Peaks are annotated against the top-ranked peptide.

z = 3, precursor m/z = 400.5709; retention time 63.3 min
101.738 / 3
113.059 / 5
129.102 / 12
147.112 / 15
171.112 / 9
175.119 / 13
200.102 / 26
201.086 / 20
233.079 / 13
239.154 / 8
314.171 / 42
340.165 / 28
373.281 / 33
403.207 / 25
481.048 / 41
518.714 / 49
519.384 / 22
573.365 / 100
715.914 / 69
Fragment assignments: y1 +K 147.112, y3 +LL 373.281, y5 +AE 573.365, b2 +AQ 200.102, y1-H2O 129.102, int. AEL 314.171
Rank 1: AQAASVVAELLK (fairly confident, 90%)
Modified residues: none | Chemical formula: C53H94N14O17 | Mass error: -1.1 ppm | Intensity explained: 43% | Backbone bonds with an ion: 4 of 11 | Source protein: Uncharacterized protein (CHLRE_02g081250v5, A0A2K3E0L8) | Taxon: Chlamydomonas reinhardtii | Measured neutral mass: 1198.691 Da

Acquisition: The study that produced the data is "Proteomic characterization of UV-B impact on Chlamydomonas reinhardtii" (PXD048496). Biological source: Chlamydomonas reinhardtii. Conditions of this sample: material: cells, membrane-enriched pellet; treatment: control (UV-B blocked); time: 16 h; medium: High Salt Medium. The enzyme used for digestion was trypsin. The data come from Q Exactive HF.